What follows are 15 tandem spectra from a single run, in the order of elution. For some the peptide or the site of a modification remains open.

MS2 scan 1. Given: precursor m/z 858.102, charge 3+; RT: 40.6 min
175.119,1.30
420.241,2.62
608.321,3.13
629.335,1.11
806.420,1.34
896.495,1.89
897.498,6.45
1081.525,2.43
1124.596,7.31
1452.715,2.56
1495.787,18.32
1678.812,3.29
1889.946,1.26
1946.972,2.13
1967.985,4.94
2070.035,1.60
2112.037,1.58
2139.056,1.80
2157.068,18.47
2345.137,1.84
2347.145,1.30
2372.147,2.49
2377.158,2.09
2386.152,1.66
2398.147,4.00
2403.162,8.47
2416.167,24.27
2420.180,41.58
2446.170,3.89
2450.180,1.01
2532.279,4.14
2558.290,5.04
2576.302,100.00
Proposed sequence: [TMTpro]-DSTPTASDSQRPEPLGPGGVSGR (very likely, 90%)
PTMs: a TMTpro tag on the N-terminus
Theoretical neutral mass: 2571.2850 Da
Cleavages seen: 6 of 22
Observed mass: 2571.284 Da
Order taken from the database: S2-T3, P4-T5, A6-E13, P14-G16, P17-G22
Ions assigned:
1678.812: y17-NH3
608.321: b3
420.241: b1
1946.972: y20-H2O
896.495: y10
806.420: b5
175.119: y1
629.335: y7

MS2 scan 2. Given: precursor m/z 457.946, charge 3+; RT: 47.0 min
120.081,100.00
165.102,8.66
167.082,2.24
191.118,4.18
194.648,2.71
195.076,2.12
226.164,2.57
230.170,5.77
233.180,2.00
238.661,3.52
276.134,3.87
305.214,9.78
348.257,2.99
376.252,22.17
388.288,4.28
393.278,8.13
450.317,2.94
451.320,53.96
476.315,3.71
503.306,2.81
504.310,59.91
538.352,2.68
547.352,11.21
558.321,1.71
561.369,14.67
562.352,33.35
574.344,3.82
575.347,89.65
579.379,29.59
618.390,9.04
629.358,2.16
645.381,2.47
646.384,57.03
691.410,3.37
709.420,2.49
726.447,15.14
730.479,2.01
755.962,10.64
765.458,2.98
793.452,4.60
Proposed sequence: [TMTpro]-AQAAFQK[TMTpro] (near certain, 99%)
PTMs: a TMTpro tag on the N-terminus and a TMTpro tag on K7
Theoretical neutral mass: 1370.8167 Da
Cleavages seen: 6 of 6
Observed mass: 1370.816 Da
Order taken from the database: none
Ions assigned:
120.081: imm F
575.347: b3
504.310: b2
646.384: b4
451.320: y1
562.352: y2-NH3
579.379: y2
376.252: b1
726.447: y3
561.369: y2-H2O
547.352: a3
305.214: whole tag
618.390: a4
793.452: b5
276.134: int(FQ)
476.315: a2
348.257: a1
765.458: a5
226.164: y1^2
709.420: y3-NH3
629.358: b4-NH3
558.321: b3-NH3

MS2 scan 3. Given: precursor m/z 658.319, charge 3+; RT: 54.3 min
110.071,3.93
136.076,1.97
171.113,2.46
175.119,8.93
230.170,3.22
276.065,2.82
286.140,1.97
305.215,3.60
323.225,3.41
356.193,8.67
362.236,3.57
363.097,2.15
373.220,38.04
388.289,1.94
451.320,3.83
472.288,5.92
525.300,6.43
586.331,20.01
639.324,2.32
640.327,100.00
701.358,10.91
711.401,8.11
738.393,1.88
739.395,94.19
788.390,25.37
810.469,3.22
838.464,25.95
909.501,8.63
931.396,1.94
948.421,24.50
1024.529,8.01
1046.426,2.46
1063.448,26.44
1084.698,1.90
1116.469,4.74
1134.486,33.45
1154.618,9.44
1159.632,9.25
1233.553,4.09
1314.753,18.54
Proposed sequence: [TMTpro]-GYDVVADC[Carbamidomethyl]SDNVPTR selected as M+1 (near certain, 99%)
PTMs: a TMTpro tag on the N-terminus and carbamidomethylation on C8
Theoretical neutral mass: 1970.9328 Da
Cleavages seen: 13 of 14
Observed mass: 1971.935 Da (M+1 peak)
Order taken from the database: P13-T14
Ions assigned:
640.327: b3
739.395: b4
373.220: y3
1134.486: y10
1063.448: y9
838.464: b5
788.390: y7
948.421: y8
586.331: y5
701.358: y6
175.119: y1
356.193: y3-NH3
909.501: b6
711.401: a4
1024.529: b7
525.300: b2
472.288: y4
1116.469: y10-H2O
1233.553: y11
305.215: whole tag
362.236: b1
810.469: a5
276.065: int(DC[Carbamidomethyl])
1046.426: y9-NH3
171.113: int(VA)
363.097: int(DC[Carbamidomethyl]S)
136.076: imm Y
286.140: int(VAD)
931.396: y8-NH3

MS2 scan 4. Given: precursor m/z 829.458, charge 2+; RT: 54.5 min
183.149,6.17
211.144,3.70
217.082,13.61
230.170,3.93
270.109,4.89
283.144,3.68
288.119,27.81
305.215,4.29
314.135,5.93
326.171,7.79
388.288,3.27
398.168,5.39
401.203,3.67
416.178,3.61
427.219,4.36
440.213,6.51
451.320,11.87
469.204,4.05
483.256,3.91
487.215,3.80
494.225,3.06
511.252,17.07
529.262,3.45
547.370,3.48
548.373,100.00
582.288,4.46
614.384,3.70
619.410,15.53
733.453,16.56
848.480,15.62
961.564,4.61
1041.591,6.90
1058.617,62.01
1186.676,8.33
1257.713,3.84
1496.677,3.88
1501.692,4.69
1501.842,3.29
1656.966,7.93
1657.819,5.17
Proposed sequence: SEALAGAPLDNAPK[TMTpro] (near certain, 99%)
PTMs: a TMTpro tag on K14
Theoretical neutral mass: 1656.9007 Da
Cleavages seen: 12 of 13
Observed mass: 1656.901 Da
Order taken from the database: S1-E2
Ions assigned:
548.373: y2
1058.617: y7
288.119: b3
511.252: b6-H2O
733.453: y4
848.480: y5
619.410: y3
217.082: b2
451.320: y1
1186.676: y9
326.171: int(PLD)
1041.591: y7-NH3
440.213: int(PLDN)
183.149: int(PL-CO)
398.168: int(DNAP)
270.109: b3-H2O
961.564: y6
582.288: b7-H2O
305.215: whole tag
1257.713: y10
211.144: int(PL)
401.203: b4
529.262: b6

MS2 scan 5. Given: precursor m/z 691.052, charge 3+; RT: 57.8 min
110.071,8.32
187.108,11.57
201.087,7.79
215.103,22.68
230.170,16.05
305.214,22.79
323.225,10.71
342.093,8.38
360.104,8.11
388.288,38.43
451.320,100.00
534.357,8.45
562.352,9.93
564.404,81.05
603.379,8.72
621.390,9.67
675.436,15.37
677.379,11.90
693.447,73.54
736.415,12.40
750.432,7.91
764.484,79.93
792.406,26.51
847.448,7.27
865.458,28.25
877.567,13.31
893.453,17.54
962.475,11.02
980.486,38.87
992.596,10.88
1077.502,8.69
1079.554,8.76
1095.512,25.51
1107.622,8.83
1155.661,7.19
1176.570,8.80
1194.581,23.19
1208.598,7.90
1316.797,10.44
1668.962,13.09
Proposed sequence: VDSTK[TMTpro]EDDLAELK[TMTpro] (near certain, 99%)
PTMs: a TMTpro tag on K5 and a TMTpro tag on K13
Theoretical neutral mass: 2070.1342 Da
Cleavages seen: 9 of 12
Observed mass: 2070.134 Da
Order taken from the database: V1-D2, S3-T4, K5-E6
Ions assigned:
451.320: y1
564.404: y2
764.484: y4
693.447: y3
792.406: int(K[TMTpro]EDD)
1194.581: b8
305.214: whole tag
215.103: b2
675.436: y3-H2O
877.567: y5
1668.962: y9
736.415: int(DSTK[TMTpro])
677.379: int(K[TMTpro]ED)
187.108: a2
992.596: y6
562.352: int(K[TMTpro]E)
621.390: int(STK[TMTpro])
1107.622: y7
1176.570: b8-H2O
1079.554: b7
603.379: int(STK[TMTpro]-H2O)
534.357: int(TK[TMTpro])
342.093: int(EDD-H2O)
360.104: int(EDD)
750.432: int(STK[TMTpro]E)
201.087: int(AE)

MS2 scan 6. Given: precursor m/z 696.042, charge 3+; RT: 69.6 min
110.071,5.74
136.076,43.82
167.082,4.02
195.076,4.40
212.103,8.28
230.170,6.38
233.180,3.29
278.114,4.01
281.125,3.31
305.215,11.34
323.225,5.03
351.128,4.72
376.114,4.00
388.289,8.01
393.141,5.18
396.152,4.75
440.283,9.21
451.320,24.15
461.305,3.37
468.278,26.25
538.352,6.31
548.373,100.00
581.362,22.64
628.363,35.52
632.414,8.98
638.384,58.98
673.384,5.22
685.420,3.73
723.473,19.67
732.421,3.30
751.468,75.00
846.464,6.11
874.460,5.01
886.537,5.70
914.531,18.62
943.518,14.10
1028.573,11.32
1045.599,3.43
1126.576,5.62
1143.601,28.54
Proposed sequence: [TMTpro]-YLGLYNDPNSN[Ammonia-loss]PK[TMTpro] (likely, 65%); [TMTpro]-YLGLYNDPN[Ammonia-loss]SNPK[TMTpro] (long shot, 10%)
Same sequence; the site is what is uncertain.
Observed mass: 2085.104 Da
Ions assigned, assuming the first:
548.373: y2
751.468: b4
638.384: b3
136.076: imm Y
628.363: y3-NH3
1143.601: b7
468.278: b1
451.320: y1
581.362: b2
723.473: a4
914.531: b5
943.518: y6
305.215: whole tag
1028.573: b6
440.283: a1
212.103: int(PN)
846.464: y5
886.537: a5
1126.576: b7-NH3
393.141: int(YND)
396.152: int(PNSN[Ammonia-loss])
195.076: int(N[Ammonia-loss]P)
167.082: int(N[Ammonia-loss]P-CO)
278.114: int(YN)
732.421: y4

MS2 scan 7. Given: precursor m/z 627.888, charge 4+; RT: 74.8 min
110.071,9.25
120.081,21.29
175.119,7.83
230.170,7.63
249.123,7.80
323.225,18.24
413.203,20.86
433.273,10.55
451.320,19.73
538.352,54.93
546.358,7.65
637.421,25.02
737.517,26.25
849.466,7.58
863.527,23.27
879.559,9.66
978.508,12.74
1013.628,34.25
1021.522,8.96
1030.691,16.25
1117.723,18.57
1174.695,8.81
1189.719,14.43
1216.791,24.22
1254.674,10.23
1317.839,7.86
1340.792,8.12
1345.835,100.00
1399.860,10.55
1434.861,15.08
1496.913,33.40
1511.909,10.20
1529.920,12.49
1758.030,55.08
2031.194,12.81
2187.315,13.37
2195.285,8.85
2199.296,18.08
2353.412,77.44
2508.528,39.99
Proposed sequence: [TMTpro]-K[TMTpro]PPVSVEPSLDIVSK[TMTpro] selected as M+1 (near certain, 99%)
PTMs: a TMTpro tag on the N-terminus, a TMTpro tag on K1 and a TMTpro tag on K15
Theoretical neutral mass: 2506.5192 Da
Cleavages seen: 11 of 14
Observed mass: 2507.523 Da (M+1 peak)
Order taken from the database: P2-V4, P8-S9
Ions assigned:
1345.835: b7
1758.030: b11
538.352: y2
737.517: b1
637.421: y3
1216.791: b6
413.203: int(SVEP)
451.320: y1
1117.723: b5
1030.691: b4
1529.920: b9
433.273: y5^2
1511.909: b9-H2O
1317.839: a7

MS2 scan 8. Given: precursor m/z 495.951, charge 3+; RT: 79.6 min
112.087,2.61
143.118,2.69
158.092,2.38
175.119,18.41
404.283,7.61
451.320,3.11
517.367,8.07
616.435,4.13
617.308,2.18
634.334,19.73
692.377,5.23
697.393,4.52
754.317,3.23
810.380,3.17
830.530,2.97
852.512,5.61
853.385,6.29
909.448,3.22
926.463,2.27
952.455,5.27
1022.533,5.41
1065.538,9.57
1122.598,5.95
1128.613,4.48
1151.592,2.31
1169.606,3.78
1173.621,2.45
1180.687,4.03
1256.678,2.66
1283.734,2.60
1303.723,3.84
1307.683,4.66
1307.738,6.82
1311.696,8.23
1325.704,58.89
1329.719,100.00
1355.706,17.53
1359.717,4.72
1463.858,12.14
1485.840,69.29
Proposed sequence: [TMTpro]-VLVVDQLSMR with a sodium ion in place of a proton (+21.982 Da); the site is not settled (very likely, 90%)
Observed mass: 1484.831 Da
Ions assigned:
1485.840: parent
634.334: y5
175.119: y1
1065.538: y9-NH3
517.367: b2
404.283: b1
853.385: y7-NH3
852.512: b5
952.455: y8-NH3
616.435: b3
1180.687: b8
754.317: y6-NH3
112.087: imm R-NH3
158.092: y1-NH3
617.308: y5-NH3

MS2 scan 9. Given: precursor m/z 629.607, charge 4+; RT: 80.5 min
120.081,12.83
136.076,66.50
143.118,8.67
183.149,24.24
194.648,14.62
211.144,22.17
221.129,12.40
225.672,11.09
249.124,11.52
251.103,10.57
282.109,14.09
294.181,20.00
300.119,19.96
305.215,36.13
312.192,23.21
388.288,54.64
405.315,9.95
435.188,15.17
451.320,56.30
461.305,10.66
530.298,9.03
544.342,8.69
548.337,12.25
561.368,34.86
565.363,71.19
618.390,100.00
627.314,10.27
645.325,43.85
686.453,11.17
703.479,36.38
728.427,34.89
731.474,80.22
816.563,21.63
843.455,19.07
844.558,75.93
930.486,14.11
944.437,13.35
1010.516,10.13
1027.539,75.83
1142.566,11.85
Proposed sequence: K[TMTpro]QGLLPLTFADPSDYNK[TMTpro] (likely, 65%); [TMTpro]-KQGLLPLTFADPSDYNK[TMTpro] (long shot, 35%)
Same sequence; the site is what is uncertain.
Observed mass: 2514.399 Da
Ions assigned, assuming the first:
618.390: b3
731.474: b4
844.558: b5
1027.539: y6
565.363: y2
136.076: imm Y
451.320: y1
645.325: int(PLTFAD)
703.479: a4
305.215: whole tag
728.427: y3
561.368: b2
183.149: int(LP-CO)
312.192: int(PLT)
211.144: int(LP)
816.563: a5
294.181: int(PLT-H2O)
300.119: int(DPS)
843.455: y4
435.188: int(TFAD)
930.486: y5
282.109: int(DPS-H2O)
120.081: imm F
221.129: int(TF-CO)
548.337: y2-NH3
1142.566: y7
249.124: int(TF)
1010.516: y6-NH3
405.315: a1
530.298: int(PLTFA)
544.342: b2-NH3

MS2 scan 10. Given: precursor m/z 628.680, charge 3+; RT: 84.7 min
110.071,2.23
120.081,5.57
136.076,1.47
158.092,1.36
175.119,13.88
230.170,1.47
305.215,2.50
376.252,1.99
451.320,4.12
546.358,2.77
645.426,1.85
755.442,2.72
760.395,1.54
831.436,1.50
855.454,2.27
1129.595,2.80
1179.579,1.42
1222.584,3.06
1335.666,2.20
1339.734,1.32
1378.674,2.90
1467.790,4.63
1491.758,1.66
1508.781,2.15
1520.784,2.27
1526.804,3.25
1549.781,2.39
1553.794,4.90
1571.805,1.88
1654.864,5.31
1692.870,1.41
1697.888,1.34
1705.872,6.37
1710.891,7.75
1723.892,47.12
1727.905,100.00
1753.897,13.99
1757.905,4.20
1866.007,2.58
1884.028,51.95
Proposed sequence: not identified
Observed mass: 1883.018 Da

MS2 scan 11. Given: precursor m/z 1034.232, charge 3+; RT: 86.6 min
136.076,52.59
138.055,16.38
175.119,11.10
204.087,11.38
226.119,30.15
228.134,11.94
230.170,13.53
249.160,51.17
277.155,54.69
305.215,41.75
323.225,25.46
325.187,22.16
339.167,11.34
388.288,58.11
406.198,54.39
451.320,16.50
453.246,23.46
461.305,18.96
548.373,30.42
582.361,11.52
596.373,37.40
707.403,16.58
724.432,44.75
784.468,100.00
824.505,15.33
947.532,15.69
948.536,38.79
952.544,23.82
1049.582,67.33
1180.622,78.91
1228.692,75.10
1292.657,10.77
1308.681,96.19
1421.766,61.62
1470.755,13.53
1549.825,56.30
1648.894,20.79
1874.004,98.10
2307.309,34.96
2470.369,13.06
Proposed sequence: YLEVQYK[TMTpro]PQVQIQMTYPLQGLTR (very likely, 90%)
PTMs: a TMTpro tag on K7
Theoretical neutral mass: 3099.6752 Da
Cleavages seen: 6 of 22
Observed mass: 3099.674 Da
Order taken from the database: Y1-L2, V4-K7, P8-T15, P17-T22
Ions assigned:
784.468: y7
1228.692: b7
277.155: b2
406.198: b3
136.076: imm Y
249.160: a2
724.432: int(QYK[TMTpro])
305.215: whole tag
453.246: int(PQVQ)
325.187: int(PQV)
947.532: y8
175.119: y1

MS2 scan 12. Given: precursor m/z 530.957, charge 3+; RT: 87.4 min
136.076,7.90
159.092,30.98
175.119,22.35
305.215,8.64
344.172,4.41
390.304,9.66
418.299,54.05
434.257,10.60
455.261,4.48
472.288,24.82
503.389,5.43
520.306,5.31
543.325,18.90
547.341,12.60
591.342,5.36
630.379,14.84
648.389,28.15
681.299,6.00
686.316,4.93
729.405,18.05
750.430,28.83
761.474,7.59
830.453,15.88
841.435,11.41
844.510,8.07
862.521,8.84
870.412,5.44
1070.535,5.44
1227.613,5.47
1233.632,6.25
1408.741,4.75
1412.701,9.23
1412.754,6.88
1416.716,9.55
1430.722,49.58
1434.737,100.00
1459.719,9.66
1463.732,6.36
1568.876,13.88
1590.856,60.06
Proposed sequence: [TMTpro]-SQAIDLLYWR + a sodium ion in place of a proton (+21.982 Da) (site open) (toss-up, 40%)
Observed mass: 1589.849 Da
Ions assigned:
1590.856: parent
159.092: imm W
750.430: y5
175.119: y1
841.435: b5
305.215: whole tag
136.076: imm Y
870.412: y6-NH3
591.342: b3
520.306: b2
344.172: y2-NH3

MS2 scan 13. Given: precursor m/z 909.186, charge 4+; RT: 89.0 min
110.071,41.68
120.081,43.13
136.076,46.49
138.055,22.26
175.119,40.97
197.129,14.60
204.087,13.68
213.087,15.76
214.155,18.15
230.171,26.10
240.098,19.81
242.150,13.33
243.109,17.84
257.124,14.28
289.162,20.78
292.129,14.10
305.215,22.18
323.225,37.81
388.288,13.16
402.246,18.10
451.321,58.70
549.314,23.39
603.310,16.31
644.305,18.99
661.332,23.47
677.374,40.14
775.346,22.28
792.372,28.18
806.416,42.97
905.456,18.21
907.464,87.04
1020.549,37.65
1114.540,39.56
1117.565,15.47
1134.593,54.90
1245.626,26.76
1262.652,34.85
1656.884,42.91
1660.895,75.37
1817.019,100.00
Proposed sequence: QIYQQMLLEGGVNQEDGPDQQQNLTEQFLNR (very likely, 90%)
PTMs: none
Theoretical neutral mass: 3632.7165 Da
Cleavages seen: 14 of 30
Observed mass: 3632.715 Da
Order taken from the database: Q1-I2, Y3-Q5, L8-Q21
Ions assigned:
907.464: y7
1134.593: y9
136.076: imm Y
120.081: imm F
806.416: y6
175.119: y1
677.374: y5
1020.549: y8
1262.652: y10
792.372: b6
1245.626: y10-NH3
661.332: b5
549.314: y4
775.346: b6-NH3
289.162: y2
644.305: b5-NH3
905.456: b7
214.155: a2
402.246: y3
243.109: int(NQ)
213.087: int(PD)
1117.565: y9-NH3
257.124: int(QQ)
292.129: int(YQ)
242.150: b2

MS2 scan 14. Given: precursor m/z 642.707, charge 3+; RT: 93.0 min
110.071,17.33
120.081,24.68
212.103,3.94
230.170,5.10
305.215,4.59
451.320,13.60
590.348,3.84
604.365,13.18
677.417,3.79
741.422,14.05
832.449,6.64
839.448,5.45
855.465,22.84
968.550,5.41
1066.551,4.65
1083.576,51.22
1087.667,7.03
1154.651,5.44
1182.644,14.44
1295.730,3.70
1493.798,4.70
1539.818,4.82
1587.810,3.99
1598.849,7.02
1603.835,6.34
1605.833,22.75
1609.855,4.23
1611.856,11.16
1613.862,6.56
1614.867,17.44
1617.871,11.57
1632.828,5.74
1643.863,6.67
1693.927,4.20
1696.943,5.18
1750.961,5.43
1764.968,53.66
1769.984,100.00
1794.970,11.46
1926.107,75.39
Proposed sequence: no reliable match
Observed mass: 1925.099 Da

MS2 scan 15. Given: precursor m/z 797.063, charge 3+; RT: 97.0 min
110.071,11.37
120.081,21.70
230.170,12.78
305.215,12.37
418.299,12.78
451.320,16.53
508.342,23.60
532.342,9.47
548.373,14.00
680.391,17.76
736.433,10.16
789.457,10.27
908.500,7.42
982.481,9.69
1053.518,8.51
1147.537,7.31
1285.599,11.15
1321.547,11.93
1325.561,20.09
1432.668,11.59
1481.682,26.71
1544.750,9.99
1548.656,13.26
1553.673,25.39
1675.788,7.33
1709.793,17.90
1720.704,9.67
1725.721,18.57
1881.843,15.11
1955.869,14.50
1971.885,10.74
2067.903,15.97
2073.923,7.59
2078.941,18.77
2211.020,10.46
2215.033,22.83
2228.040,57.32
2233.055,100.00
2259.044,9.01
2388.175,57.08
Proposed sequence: [TMTpro]-LNWAFNMYDLDGDGK[TMTpro] plus a sodium ion in place of a proton (+21.982 Da), site not determined (very likely, 90%)
Observed mass: 2388.167 Da
Ions assigned:
1481.682: b9
508.342: y2
120.081: imm F
1709.793: b11
680.391: y4
451.320: y1
1881.843: b13
418.299: b1
305.215: whole tag
1971.885: y14
789.457: b4
532.342: b2
908.500: y6

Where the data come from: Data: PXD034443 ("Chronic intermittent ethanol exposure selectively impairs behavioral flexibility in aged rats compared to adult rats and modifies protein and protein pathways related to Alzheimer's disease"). Sample origin: Rattus norvegicus. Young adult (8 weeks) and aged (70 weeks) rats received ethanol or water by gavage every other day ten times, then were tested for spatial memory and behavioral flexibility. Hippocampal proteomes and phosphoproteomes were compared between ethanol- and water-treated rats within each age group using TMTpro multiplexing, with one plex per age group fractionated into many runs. The digesting enzyme was trypsin. Mass spectrometer: Q Exactive HF.